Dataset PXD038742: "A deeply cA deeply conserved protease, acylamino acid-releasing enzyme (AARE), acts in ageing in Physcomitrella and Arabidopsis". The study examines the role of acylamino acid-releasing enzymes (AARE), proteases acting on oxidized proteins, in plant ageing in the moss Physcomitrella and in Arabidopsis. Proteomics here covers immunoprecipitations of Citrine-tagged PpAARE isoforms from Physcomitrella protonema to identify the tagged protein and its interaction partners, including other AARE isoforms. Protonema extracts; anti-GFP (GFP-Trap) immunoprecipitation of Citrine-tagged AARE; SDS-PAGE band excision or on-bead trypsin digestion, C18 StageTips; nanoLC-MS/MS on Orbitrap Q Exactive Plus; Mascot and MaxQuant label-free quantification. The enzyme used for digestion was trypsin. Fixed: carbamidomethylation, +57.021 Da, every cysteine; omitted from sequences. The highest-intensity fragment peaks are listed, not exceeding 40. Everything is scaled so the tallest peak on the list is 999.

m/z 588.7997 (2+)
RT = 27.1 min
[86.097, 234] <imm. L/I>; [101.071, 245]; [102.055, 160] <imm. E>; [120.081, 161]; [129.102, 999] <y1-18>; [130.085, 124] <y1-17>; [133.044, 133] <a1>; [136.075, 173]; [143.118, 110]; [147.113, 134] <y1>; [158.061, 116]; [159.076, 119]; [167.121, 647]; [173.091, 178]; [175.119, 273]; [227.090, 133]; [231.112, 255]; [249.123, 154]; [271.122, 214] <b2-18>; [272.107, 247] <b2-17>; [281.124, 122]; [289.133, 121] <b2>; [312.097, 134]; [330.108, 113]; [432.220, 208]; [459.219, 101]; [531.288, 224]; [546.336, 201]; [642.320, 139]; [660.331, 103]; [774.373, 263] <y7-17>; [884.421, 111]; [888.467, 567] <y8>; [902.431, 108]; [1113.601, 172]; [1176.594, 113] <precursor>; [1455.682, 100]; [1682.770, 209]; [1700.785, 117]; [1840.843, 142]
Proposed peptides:
1) CKPEDSITVK: 60%
Precursor neutral mass: 1175.585 Da